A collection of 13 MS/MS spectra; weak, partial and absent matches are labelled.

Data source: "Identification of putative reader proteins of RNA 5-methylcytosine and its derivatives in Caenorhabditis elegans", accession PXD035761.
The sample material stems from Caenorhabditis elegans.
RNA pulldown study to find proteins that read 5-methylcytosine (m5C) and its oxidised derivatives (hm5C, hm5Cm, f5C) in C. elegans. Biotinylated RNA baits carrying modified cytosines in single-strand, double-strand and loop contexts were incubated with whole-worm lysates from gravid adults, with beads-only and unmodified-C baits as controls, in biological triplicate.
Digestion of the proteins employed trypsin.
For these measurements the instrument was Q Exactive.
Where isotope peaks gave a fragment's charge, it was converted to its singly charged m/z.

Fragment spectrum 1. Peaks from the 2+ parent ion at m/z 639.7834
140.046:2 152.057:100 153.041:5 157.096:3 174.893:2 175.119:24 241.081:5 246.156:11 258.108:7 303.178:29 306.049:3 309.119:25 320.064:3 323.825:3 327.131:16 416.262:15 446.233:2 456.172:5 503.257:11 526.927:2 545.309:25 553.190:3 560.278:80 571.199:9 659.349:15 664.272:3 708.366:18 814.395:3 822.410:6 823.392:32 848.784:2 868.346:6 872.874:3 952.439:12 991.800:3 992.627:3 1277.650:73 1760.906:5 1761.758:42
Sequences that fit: {"(-17.03)-QSQEDYEIQR": "confident"}
PTMs: cyclisation to pyroglutamate on the N-terminus; Calculated monoisotopic mass: 1277.5524 Da; Explained intensity: 35%
Fragment annotation: 175.119 [y1], 303.178 [y2], 309.119 [b3-H2O], 327.131 [b3], 416.262 [y3], 456.172 [b4], 545.309 [y4], 553.190 [b5-H2O], 571.199 [b5], 708.366 [y5], 823.392 [y6], 952.439 [y7]

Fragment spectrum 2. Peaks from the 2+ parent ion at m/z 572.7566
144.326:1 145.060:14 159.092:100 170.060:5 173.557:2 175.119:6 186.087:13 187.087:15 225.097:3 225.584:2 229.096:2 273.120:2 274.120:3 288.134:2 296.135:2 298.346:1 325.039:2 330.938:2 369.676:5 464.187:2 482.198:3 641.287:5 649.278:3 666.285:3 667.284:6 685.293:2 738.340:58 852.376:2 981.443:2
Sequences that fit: {"YGWPSSYER": "probable"}
PTMs: none; Calculated monoisotopic mass: 1143.4985 Da; Explained intensity: 66%
Fragment annotation: 159.092 [imm(W)], 175.119 [y1], 369.676 [y6^2], 641.287 [y5], 738.340 [y6], 981.443 [y8]

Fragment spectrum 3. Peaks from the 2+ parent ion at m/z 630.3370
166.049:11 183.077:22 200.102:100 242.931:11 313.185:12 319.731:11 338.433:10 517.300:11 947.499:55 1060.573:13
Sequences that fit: {"AQLAMLDGLAEK": "probable"}
PTMs: none; Calculated monoisotopic mass: 1258.6591 Da; Explained intensity: 83%
Fragment annotation: 183.077 [b2-NH3], 200.102 [b2], 313.185 [b3], 517.300 [y5], 947.499 [y9], 1060.573 [y10]

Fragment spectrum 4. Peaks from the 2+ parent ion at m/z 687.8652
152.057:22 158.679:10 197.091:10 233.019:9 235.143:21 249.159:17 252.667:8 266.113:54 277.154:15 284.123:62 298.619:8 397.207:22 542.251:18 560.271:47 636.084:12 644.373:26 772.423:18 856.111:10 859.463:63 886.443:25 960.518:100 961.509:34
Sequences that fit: {"(+42.01)-ATSLTSQLENLR": "probable"}
PTMs: acetylation on the N-terminus; Calculated monoisotopic mass: 1373.7151 Da; Explained intensity: 49%
Fragment annotation: 197.091 [b2-H2O], 284.123 [b3-H2O], 397.207 [b4-H2O], 644.373 [y5], 772.423 [y6], 859.463 [y7], 960.518 [y8]

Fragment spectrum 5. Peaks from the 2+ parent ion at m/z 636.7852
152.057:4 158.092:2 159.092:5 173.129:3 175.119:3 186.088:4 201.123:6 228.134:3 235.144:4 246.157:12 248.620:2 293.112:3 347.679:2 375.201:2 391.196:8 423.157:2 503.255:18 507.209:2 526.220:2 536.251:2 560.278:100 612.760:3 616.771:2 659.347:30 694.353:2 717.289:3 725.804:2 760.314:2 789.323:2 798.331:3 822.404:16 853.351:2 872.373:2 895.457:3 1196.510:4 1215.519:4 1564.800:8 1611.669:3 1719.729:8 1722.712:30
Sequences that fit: {"SGGETKYNC(+57.02)TR": "likely"}
Fragment annotation: 158.092 [y1-NH3], 175.119 [y1], 536.251 [y8^2], 560.278 [b6]

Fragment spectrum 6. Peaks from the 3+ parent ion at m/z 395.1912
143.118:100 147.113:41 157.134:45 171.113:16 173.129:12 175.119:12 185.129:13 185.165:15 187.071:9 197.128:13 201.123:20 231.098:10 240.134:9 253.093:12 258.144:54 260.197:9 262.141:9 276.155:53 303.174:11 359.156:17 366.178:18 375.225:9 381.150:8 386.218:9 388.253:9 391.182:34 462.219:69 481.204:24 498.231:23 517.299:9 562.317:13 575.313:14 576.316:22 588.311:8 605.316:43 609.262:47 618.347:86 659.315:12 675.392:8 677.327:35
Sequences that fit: {"DLHDQLADEK": "confident"}
PTMs: none; Calculated monoisotopic mass: 1182.5517 Da; Explained intensity: 38%
Fragment annotation: 147.113 [y1], 201.123 [a2], 258.144 [y2-H2O], 276.155 [y2], 366.178 [b3], 381.150 [int. HDQ], 391.182 [y3], 462.219 [y4], 481.204 [b4], 609.262 [b5]

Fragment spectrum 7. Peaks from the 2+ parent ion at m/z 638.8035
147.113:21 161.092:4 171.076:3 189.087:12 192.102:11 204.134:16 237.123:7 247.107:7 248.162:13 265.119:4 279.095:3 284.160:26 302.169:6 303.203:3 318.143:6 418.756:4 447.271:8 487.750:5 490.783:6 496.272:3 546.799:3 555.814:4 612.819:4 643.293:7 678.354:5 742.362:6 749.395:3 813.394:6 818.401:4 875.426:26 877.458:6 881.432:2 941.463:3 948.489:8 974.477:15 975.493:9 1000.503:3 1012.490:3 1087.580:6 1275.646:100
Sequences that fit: {"YTAGAAVAYM(+15.99)SR": "probable"}
PTMs: oxidation on M10; Calculated monoisotopic mass: 1275.5918 Da; Explained intensity: 17%
Fragment annotation: 237.123 [a2], 247.107 [b2-H2O], 265.119 [b2], 318.143 [b3-H2O], 643.293 [y5], 742.362 [y6], 749.395 [y7-CH4SO], 813.394 [y7], 877.458 [y9-CH4SO], 941.463 [y9], 948.489 [y10-CH4SO], 1012.490 [y10]

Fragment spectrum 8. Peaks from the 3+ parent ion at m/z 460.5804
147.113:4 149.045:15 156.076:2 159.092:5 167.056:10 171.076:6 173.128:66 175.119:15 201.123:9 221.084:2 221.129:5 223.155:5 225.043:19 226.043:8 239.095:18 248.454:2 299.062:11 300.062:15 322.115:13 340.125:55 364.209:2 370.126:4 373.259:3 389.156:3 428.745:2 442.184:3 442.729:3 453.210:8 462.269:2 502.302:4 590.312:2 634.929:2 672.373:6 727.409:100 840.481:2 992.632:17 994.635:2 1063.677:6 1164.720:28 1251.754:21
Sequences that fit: {"TVSDHIPQEVVR": "confident"}
PTMs: none; Calculated monoisotopic mass: 1378.7205 Da; Explained intensity: 55%
Fragment annotation: 173.128 [a2], 175.119 [y1], 201.123 [b2], 322.115 [int. SDH-H2O], 340.125 [int. SDH], 364.209 [y6^2], 373.259 [y3], 453.210 [int. SDHI], 502.302 [y4], 590.312 [y10^2], 727.409 [y6], 840.481 [y7]

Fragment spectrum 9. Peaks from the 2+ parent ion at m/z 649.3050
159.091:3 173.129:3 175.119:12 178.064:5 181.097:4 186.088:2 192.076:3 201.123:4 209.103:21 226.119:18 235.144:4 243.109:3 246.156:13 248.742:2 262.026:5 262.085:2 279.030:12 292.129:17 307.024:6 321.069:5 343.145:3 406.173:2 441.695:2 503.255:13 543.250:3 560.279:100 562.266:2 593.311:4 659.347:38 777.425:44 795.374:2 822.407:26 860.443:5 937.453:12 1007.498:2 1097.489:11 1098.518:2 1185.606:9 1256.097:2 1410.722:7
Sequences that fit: {"VTC(+57.02)C(+57.02)PQYTIR": "probable"}
PTMs: carbamidomethylation on C3 and carbamidomethylation on C4; Calculated monoisotopic mass: 1296.5955 Da; Explained intensity: 21%
Fragment annotation: 173.129 [a2], 175.119 [y1], 201.123 [b2], 343.145 [b3-H2O], 777.425 [y6], 937.453 [y7], 1097.489 [y8]

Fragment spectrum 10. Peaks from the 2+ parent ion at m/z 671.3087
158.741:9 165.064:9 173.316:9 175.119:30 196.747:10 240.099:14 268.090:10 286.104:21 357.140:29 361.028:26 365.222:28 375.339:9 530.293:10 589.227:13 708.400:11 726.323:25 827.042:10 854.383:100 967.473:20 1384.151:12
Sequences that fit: {"DSTAIQYC(+57.02)IDR": "probable"}
PTMs: carbamidomethylation on C8; Calculated monoisotopic mass: 1340.6031 Da; Explained intensity: 56%
Fragment annotation: 175.119 [y1], 286.104 [b3-H2O], 357.140 [b4-H2O], 726.323 [y5], 854.383 [y6], 967.473 [y7]

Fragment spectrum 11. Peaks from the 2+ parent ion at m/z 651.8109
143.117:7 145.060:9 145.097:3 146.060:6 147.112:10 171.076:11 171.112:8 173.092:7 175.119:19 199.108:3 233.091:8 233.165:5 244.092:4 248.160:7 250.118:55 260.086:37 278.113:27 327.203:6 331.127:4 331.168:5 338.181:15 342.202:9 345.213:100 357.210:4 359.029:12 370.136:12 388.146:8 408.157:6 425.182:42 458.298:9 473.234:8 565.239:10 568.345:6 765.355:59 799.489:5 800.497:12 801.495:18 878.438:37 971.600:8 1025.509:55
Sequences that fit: {"NYFILSSGMDR": "confident"}
PTMs: none; Calculated monoisotopic mass: 1301.6074 Da; Explained intensity: 47%
Fragment annotation: 145.060 [int. SG], 175.119 [y1], 250.118 [a2], 278.113 [b2], 408.157 [b3-NH3], 425.182 [b3], 565.239 [y5], 765.355 [y7], 878.438 [y8], 1025.509 [y9]

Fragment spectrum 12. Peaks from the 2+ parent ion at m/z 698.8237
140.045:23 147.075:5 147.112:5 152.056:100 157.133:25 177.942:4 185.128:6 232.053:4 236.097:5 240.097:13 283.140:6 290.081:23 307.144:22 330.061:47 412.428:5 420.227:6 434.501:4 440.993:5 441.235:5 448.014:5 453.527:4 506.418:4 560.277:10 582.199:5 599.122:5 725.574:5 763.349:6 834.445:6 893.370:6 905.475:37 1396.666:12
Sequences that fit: {"TTC(+57.02)EAEATLIC(+57.02)K": "probable"}
PTMs: carbamidomethylation on C3 and carbamidomethylation on C11; Calculated monoisotopic mass: 1395.6374 Da; Explained intensity: 18%
Fragment annotation: 147.112 [y1], 307.144 [y2], 420.227 [y3], 834.445 [y7], 905.475 [y8]

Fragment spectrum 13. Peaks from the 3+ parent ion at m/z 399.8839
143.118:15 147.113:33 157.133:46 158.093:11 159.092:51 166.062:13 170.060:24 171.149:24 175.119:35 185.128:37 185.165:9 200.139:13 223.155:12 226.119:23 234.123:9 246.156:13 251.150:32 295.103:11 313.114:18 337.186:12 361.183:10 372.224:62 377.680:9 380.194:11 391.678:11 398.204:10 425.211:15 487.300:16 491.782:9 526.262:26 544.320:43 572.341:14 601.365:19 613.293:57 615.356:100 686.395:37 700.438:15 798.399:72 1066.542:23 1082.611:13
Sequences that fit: {"LHLGHTFSASK": "possible"}
Fragment annotation: 147.113 [y1], 223.155 [a2], 251.150 [b2], 380.194 [y7-H2O^2], 526.262 [b10^2], 1066.542 [y10-H2O]